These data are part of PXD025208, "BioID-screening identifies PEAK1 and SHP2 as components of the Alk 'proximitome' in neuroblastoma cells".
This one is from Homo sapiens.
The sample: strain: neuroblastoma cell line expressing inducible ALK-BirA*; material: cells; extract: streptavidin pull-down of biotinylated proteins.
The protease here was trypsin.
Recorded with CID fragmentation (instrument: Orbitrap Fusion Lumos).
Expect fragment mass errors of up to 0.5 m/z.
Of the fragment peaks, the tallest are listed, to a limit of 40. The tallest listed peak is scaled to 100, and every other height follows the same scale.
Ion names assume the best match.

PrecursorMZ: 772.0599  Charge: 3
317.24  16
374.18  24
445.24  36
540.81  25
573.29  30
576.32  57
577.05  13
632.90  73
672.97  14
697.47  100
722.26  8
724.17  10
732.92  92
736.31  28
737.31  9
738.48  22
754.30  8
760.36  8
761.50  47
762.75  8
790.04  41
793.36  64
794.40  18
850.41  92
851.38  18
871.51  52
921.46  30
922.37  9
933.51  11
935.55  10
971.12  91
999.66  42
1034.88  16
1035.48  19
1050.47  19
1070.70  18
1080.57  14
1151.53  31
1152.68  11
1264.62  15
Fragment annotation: y3 at 317.24, y4 at 374.18, y5 at 445.24, b6++ at 540.81, y6 at 573.29, b7++ at 576.32, b8++ at 632.90, b9++ at 697.47, b10++ at 732.92, y7 at 736.31, y7 13C at 737.31, b11++ at 761.50, b12++ at 790.04, y8 at 793.36, y8 13C at 794.40, y9 at 850.41, y9 13C at 851.38, b13++ at 871.51, y10 at 921.46, y10 13C at 922.37, b5 at 933.51, b14++ at 935.55, b15++ at 971.12, b16++ at 999.66, b17++ at 1035.48, y11 at 1050.47, b18++ at 1070.70, b6 at 1080.57, b7 at 1151.53, b7 13C at 1152.68, b8 at 1264.62
Ranked matches:
- (tmtpro)-ELEEQFALEAGGYQAGAAR, 0.99
PTMs: a TMTpro tag on the N-terminus | Chemical formula: C95[13C]7H157N25[15N]2O34 | Calculated monoisotopic mass: 2313.1562 Da | Matched intensity: 91% | Protein: Peripherin (PRPH, P41219) | Order not fixed by the main ion series: E1-Q5